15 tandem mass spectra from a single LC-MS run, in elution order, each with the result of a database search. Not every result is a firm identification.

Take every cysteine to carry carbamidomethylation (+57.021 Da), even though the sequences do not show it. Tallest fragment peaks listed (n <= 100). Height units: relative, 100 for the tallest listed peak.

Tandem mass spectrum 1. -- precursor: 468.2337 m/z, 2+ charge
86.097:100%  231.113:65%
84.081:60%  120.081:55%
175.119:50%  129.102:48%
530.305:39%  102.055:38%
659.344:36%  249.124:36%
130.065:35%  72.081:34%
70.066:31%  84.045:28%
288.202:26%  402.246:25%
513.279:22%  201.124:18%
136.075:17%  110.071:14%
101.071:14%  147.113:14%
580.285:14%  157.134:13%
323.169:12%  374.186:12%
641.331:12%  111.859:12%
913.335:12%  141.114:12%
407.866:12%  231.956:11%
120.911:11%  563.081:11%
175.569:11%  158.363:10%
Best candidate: EFEQNIR (prob. 0.95)
Precursor error: +2.1 ppm
Share of listed intensity explained: 50%
Bond coverage: 5 of 6
Source protein: GTPase Der (engA, A0ABN3ZB85)
Residues: 308-314
Precursor neutral mass: 934.453 Da
Fragment ions:
m/z 175.12: y1
m/z 288.20: y2
m/z 402.25: y3
m/z 530.31: y4
m/z 659.34: y5
m/z 513.28: y4-NH3
m/z 641.33: y5-H2O
m/z 102.06: a1
m/z 249.12: a2
m/z 84.05: E-H2O immonium
m/z 86.10: L/I immonium
m/z 101.07: Q immonium
m/z 120.08: F immonium

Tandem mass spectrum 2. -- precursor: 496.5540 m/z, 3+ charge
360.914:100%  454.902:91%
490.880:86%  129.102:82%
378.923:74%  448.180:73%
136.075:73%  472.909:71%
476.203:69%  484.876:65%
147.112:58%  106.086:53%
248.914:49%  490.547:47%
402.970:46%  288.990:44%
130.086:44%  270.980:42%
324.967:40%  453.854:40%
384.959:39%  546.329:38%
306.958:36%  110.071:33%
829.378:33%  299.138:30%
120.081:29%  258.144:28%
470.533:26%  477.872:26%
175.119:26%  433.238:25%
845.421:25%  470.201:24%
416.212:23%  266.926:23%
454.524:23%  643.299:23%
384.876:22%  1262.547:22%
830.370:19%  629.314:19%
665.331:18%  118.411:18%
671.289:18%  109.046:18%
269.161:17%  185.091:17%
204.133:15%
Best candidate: unassigned
Precursor neutral mass: 1486.640 Da

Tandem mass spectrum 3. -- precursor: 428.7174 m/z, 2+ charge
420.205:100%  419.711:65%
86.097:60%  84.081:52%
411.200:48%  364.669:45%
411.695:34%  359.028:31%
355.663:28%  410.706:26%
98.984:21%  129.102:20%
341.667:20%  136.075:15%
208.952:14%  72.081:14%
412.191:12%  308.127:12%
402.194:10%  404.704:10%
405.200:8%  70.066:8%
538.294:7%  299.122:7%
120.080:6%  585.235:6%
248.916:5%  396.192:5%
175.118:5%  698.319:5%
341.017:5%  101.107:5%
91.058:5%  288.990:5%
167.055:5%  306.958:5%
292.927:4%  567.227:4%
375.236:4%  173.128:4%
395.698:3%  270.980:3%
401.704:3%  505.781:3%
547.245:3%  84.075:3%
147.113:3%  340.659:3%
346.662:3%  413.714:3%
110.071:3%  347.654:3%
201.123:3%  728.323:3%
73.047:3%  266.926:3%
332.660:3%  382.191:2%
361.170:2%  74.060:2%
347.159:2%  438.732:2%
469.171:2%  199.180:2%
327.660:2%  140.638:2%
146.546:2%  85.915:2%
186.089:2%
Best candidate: no reliable match
Precursor neutral mass: 855.420 Da

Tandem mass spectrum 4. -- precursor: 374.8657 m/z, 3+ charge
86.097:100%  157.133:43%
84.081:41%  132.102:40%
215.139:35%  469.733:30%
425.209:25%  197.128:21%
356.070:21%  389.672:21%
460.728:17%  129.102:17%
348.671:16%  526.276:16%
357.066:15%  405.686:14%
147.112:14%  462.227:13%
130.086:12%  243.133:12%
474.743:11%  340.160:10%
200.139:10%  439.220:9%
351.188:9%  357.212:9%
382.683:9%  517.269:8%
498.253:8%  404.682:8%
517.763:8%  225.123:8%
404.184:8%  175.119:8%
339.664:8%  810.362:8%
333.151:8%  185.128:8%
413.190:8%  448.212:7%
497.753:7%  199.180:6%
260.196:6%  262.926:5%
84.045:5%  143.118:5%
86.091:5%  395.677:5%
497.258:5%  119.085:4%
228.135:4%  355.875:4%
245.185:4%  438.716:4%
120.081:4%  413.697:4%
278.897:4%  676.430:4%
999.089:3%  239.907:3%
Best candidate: none found
Precursor neutral mass: 1121.575 Da

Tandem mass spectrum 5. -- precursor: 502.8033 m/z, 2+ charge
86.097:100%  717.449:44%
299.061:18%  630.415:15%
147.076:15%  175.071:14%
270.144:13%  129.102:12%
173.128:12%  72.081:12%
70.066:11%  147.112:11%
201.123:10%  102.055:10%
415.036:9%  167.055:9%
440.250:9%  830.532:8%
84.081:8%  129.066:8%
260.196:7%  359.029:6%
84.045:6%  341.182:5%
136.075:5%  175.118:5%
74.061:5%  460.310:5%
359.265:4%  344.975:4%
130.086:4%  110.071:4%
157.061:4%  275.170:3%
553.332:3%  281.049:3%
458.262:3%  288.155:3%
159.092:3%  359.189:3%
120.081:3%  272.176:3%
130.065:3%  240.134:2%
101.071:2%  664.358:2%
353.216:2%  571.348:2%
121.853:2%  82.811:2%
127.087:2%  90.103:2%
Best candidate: no confident match
Precursor neutral mass: 1003.592 Da

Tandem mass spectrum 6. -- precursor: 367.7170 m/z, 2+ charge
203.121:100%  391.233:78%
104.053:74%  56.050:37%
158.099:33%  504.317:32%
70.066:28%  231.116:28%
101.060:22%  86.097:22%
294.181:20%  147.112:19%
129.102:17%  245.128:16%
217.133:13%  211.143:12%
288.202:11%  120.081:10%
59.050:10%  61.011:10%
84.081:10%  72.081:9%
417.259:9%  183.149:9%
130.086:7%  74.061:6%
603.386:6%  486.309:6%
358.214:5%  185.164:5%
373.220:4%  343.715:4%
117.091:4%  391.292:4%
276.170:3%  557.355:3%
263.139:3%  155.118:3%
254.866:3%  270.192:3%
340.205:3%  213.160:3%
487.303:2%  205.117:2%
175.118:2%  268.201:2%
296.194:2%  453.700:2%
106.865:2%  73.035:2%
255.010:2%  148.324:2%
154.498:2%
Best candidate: none found
Precursor neutral mass: 733.419 Da

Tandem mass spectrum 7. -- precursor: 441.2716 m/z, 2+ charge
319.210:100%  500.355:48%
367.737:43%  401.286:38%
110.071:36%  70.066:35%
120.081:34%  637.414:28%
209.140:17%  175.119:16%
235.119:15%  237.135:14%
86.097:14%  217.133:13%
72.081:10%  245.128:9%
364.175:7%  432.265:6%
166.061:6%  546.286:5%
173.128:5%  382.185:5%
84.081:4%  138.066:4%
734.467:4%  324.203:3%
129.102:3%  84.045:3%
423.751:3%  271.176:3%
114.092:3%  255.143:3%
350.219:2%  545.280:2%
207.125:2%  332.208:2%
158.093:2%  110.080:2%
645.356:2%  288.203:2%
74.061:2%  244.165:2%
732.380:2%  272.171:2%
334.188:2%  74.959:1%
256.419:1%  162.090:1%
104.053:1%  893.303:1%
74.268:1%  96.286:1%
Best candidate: unknown
Precursor neutral mass: 880.529 Da

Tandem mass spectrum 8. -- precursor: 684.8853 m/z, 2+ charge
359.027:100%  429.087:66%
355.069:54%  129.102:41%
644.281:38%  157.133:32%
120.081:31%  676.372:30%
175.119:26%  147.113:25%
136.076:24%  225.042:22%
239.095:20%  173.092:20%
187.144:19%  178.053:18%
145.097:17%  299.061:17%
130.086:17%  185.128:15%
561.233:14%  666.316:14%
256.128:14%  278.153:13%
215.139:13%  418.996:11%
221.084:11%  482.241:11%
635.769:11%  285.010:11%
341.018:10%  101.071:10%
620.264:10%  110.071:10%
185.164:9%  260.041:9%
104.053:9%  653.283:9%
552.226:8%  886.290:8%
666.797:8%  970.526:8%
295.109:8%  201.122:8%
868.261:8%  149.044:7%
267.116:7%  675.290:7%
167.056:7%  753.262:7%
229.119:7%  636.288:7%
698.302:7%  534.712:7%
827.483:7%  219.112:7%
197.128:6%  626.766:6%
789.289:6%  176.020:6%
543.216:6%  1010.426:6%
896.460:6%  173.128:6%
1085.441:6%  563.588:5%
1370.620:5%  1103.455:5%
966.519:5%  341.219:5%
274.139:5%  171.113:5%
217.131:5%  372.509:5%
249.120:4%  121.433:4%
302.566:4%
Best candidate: no peptide assigned
Precursor neutral mass: 1367.756 Da

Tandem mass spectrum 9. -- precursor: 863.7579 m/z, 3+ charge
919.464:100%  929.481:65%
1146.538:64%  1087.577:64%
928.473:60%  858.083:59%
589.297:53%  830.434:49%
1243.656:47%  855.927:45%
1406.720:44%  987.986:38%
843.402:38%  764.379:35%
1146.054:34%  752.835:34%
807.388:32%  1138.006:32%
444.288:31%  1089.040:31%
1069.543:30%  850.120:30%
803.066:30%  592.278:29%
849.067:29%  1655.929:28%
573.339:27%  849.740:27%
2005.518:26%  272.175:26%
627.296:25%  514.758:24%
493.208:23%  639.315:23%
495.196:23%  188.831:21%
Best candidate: not identified
Precursor neutral mass: 2588.252 Da

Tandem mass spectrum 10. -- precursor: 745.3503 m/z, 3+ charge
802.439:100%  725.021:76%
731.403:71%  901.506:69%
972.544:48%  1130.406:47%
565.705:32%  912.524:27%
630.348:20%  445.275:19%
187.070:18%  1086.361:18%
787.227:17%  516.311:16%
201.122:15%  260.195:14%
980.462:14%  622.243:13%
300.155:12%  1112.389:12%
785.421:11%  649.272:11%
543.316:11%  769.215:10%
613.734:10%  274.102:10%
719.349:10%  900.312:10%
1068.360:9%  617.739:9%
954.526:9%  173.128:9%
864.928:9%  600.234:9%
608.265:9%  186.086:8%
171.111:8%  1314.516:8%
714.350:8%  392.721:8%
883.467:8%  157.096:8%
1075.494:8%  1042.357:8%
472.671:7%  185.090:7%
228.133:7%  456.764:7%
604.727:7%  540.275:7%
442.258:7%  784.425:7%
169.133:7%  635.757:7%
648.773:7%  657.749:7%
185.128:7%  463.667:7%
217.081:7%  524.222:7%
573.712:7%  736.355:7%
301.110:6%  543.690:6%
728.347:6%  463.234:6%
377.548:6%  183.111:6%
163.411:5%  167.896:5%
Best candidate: not identified
Precursor neutral mass: 2233.029 Da

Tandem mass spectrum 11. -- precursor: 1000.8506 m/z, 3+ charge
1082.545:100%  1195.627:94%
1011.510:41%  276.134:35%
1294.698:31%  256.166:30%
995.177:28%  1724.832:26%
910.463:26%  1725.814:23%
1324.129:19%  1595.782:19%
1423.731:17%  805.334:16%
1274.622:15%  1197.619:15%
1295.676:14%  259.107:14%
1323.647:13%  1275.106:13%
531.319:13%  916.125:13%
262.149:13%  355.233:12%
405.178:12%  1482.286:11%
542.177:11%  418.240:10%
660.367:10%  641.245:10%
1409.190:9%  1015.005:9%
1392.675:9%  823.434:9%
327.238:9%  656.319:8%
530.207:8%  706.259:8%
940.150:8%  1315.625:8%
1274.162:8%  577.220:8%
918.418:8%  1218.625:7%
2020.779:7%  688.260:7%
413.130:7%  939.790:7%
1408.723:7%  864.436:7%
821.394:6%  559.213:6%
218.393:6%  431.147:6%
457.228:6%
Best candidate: no reliable match
Precursor neutral mass: 2999.530 Da
A peptide near this m/z would explain some peaks: FQEGDEVIATSYELGVSR (2+, m/z 1000.48): y2 262.15, b2 276.13, b3 405.18, y4 418.24, y6 660.37, b7 805.33, y7 823.43, y8 910.46, b8 918.42, y9 1011.51, y10 1082.55, y11 1195.63, y12 1294.70, y15 1595.78, y16 1724.83

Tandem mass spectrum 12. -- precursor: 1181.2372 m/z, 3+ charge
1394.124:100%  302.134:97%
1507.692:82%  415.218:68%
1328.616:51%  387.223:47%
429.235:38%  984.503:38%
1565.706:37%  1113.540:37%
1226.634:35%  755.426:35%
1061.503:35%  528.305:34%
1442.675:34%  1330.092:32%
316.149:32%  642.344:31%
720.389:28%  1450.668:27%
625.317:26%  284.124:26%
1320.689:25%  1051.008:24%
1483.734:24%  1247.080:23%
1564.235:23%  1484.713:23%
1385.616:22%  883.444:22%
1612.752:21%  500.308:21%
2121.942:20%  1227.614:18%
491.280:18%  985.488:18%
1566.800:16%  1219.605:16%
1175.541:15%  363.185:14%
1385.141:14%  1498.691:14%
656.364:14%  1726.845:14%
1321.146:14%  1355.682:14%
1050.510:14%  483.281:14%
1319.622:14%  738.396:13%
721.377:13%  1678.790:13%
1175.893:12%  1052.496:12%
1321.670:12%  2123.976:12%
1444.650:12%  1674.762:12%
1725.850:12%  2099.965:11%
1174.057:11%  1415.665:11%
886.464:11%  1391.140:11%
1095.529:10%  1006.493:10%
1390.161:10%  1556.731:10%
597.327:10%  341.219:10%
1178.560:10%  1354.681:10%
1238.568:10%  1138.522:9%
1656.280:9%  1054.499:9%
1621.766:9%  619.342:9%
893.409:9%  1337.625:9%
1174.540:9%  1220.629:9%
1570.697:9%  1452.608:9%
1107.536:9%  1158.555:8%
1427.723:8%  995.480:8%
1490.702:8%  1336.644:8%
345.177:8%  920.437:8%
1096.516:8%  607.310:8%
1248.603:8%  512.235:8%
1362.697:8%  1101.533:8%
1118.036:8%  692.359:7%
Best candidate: no peptide assigned
Precursor neutral mass: 3540.690 Da

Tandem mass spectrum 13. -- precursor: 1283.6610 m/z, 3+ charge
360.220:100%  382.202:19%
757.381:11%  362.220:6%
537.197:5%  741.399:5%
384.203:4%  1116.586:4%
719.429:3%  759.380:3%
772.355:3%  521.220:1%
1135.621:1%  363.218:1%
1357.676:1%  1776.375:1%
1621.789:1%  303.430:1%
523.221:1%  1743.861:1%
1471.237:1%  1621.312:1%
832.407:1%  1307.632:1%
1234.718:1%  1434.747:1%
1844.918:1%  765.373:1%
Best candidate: none found
Precursor neutral mass: 3847.961 Da

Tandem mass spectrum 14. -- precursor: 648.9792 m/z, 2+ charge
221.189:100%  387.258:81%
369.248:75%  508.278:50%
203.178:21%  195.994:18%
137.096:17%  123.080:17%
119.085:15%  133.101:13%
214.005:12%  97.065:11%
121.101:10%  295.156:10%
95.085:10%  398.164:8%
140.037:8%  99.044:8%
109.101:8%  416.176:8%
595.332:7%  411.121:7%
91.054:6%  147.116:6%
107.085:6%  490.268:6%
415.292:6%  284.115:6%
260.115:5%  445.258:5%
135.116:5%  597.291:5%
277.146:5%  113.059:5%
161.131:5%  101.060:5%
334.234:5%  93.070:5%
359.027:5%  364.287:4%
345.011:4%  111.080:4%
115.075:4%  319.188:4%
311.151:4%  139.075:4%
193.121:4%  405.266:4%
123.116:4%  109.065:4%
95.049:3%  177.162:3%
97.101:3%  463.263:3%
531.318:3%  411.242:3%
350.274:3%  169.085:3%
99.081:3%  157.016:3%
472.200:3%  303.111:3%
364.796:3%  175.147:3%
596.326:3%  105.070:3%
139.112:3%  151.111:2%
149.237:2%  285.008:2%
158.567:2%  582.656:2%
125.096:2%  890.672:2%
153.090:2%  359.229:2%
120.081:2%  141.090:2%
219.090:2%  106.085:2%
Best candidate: unassigned
Precursor neutral mass: 1295.944 Da

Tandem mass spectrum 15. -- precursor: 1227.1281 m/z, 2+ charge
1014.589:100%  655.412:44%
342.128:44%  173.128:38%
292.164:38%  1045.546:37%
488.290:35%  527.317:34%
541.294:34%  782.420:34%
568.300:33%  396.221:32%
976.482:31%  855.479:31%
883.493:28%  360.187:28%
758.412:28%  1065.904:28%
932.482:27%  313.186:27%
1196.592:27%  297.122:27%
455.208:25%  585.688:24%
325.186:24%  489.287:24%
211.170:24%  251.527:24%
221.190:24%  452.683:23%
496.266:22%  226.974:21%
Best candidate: no confident match
Precursor neutral mass: 2452.242 Da

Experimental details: Origin (species): Bacillus atrophaeus ATCC 9372. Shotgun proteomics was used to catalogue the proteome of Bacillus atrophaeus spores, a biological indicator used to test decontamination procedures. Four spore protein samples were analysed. Sample conditions: strain: ATCC 9372; material: spores; extract: SDS-PAGE single band, trypsin digest. Protease for the digest: trypsin. Recorded on Q Exactive HF.